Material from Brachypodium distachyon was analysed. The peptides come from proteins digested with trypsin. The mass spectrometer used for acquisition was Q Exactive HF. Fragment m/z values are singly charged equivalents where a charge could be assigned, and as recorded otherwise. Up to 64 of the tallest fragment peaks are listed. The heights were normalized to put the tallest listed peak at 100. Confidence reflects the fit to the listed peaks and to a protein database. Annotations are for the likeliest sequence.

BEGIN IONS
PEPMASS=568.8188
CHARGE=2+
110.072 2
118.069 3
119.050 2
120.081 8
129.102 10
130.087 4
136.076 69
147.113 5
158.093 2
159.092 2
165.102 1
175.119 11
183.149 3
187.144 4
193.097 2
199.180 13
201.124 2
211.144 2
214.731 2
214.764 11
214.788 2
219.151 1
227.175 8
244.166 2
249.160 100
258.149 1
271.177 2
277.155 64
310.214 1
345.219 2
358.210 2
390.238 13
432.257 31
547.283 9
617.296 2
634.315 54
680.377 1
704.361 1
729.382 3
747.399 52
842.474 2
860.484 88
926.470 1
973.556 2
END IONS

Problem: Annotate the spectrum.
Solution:
175.12  y1 +R
432.26  y4 +GSL
547.28  y5 +D
634.32  y6 +S
747.40  y7 +L
860.48  y8 +L
277.16  b2 +YI
390.24  b3 +L
158.09  y1-17
271.18  y2-17
358.21  y3-17
729.38  y7-18
842.47  y8-18
249.16  a2
199.18  int(IL-28)
201.12  int(LS)
227.18  int(IL)
136.08  immonium Y

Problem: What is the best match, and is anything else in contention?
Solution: YILLSDGSLR 99%

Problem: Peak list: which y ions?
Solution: y1, y4, y5, y6, y7 and y8.

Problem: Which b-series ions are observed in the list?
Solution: b2 and b3.

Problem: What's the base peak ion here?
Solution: m/z 249.160 is assigned as a2, that is, the first 2 residues (YI), charge 1+, minus CO.